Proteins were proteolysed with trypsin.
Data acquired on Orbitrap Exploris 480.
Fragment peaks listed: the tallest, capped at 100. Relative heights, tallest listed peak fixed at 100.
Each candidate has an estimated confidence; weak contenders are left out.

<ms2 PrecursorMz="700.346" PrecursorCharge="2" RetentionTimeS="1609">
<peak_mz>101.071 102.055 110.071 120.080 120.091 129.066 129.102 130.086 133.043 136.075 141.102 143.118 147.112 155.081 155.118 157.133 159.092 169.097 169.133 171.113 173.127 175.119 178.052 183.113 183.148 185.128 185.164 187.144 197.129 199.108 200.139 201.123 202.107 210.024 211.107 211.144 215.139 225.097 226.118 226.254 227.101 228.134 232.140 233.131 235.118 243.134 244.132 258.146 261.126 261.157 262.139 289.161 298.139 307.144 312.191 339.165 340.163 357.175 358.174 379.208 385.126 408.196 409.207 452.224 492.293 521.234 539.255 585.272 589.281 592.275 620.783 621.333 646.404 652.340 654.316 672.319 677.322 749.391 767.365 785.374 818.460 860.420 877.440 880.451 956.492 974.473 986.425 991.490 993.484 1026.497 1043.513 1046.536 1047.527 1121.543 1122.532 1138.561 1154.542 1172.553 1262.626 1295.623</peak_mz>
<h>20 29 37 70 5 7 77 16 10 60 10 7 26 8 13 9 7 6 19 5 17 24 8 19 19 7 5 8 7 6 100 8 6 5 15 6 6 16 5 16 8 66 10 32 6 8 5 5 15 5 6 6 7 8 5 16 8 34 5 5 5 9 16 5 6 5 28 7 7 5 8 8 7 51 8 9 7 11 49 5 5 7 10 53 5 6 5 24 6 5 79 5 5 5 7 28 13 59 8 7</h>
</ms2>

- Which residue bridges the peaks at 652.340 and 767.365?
  The residue matching the gap of 115.025 is aspartate (D), residue mass 115.027.

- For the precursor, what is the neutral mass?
  First m/z − 1.00728, then × 2: 1398.677 Da.

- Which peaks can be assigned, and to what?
  175.12 [y1 +R], 289.16 [y2 +N], 452.22 [y3 +Y], 539.26 [y4 +S], 652.34 [y5 +L], 767.37 [y6 +D], 880.45 [y7 +L], 1043.51 [y8 +Y], 1172.55 [y9 +E], 228.13 [b2 +NL], 357.18 [b3 +E], 1154.54 [y9-H2O], 211.11 [b2-NH3], 339.17 [b3-H2O], 200.14 [a2], 173.13 [internal LS-CO], 183.11 [internal LS-H2O], 201.12 [internal LS], 215.14 [internal LE-CO], 243.13 [internal LE], 102.06 [Imm-E], 136.08 [Imm-Y]

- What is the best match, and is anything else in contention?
  NLEYLDLSYNR
ID confidence: 0.99

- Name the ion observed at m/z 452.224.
  The identity of the m/z 452.224 peak is y3: the last 3 residues (YNR), charge 1+.

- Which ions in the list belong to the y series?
  y1, y2, y3, y4, y5, y6, y7, y8 and y9.

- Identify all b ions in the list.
  b2 and b3.